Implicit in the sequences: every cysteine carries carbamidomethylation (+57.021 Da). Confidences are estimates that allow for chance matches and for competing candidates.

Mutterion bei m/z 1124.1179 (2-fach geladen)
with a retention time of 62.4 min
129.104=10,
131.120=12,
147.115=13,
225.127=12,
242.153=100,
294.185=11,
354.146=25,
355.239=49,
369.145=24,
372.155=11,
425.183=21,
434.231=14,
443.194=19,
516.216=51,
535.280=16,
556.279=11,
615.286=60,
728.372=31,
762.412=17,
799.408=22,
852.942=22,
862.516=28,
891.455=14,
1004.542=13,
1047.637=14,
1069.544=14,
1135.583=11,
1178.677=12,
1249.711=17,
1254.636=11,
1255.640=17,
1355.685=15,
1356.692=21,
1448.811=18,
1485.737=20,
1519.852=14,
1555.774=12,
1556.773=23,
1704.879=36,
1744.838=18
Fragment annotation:
- y1-H2O, 129.104
- y1, 147.115
- y2, 294.185
- b3, 369.145
- b4, 516.216
- b5, 615.286
- b6, 728.372
- b7, 799.408
- y8, 862.516
- y10, 1047.637
- b10, 1069.544
- y11, 1178.677
- y12, 1249.711
- y14, 1448.811
- y15, 1519.852
Suggested sequence: (pyro)-QQEFVLAAQAMGKPTSGILFK (99%)
Chemical formula: C103H163N25O29S
Intensity explained: 39%
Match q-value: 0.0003
Protein: ABC transporter permease (oppC, A0A1D2KNP5)
Location: 229-249
Order taken from the database: Q1-E3, A8-Q9, G12-K13, P14-L19
Likely also present: IQLFGMAETSYLENLTSAEK (2+), giving b2 242.153, b3 355.239, y4 434.231, y5 535.280, y7 762.412, y8 891.455, y9 1004.542, y11 1254.636, y12 1355.685, y14 1555.774

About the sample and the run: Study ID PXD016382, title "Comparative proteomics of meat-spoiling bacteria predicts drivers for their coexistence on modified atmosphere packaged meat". Experimental condition: material: bacterial cells; medium: meat simulation medium; time: exponential growth phase. Cleaved with trypsin. Fragmentation by HCD; spectra measured on Q Exactive HF-X.